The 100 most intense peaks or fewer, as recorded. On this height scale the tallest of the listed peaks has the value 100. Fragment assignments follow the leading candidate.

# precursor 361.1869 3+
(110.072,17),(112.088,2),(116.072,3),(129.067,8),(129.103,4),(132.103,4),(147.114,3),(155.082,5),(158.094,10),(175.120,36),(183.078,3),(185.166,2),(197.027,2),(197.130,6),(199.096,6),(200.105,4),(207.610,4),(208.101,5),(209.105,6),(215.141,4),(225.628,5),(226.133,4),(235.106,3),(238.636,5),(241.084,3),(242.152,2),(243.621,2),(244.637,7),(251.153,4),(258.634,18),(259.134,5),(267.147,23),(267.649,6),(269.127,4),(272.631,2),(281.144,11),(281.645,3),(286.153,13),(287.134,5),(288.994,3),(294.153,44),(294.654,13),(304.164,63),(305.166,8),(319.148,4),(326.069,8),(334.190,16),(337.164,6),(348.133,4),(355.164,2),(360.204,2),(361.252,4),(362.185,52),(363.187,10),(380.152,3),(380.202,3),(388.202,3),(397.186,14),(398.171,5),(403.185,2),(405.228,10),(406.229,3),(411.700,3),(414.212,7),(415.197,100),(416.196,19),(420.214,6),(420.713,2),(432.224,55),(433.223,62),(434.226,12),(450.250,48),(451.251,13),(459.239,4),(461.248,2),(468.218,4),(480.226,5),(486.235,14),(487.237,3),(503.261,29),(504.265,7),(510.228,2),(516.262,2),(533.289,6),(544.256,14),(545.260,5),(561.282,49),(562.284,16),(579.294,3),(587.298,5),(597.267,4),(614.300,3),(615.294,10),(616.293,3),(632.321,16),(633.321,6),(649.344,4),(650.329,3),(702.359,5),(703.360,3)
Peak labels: 175.120 -> y1; 304.164 -> y2; 432.224 -> y3; 503.261 -> y4; 702.359 -> y6; 420.214 -> y7 2+; 579.294 -> b5; 650.329 -> b6; 158.094 -> y1-NH3; 286.153 -> y2-H2O; 287.134 -> y2-NH3; 414.212 -> y3-H2O; 415.197 -> y3-NH3; 207.610 -> y3-H2O 2+; 208.101 -> y3-NH3 2+; 486.235 -> y4-NH3; 243.621 -> y4-NH3 2+; 614.300 -> y5-NH3; 411.700 -> y7-NH3 2+; 433.223 -> b4-H2O; 561.282 -> b5-H2O; 281.144 -> b5-H2O 2+; 632.321 -> b6-H2O; 215.141 -> a2; 200.105 -> AQ internal; 209.105 -> HA internal; 251.153 -> LH internal; 337.164 -> HAQ internal; 450.250 -> LHAQ internal; 110.072 -> imm H; 112.088 -> imm R-NH3; 281.645 -> b5-H2O 2+ M+1; 305.166 -> y2 M+1; 420.713 -> y7 2+ M+1; 434.226 -> b4-H2O M+1; 451.251 -> LHAQ internal M+1; 487.237 -> y4-NH3 M+1; 504.265 -> y4 M+1; 562.284 -> b5-H2O M+1; 633.321 -> b6-H2O M+1; 703.360 -> y6 M+1
Best candidate: ELHAQAQER
Probability: 0.99
PTMs: none
Calculated mass: 1080.5312 Da
Intensity explained: 61%
Backbone bonds with an ion: 6 of 8
Protein's organism: Homo sapiens
Measured neutral mass: 1080.539 Da
Order taken from the database: E1-L2, A4-Q5

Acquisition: The sample material stems from Homo sapiens. Protein digestion was performed with trypsin. Fragmentation was done with HCD.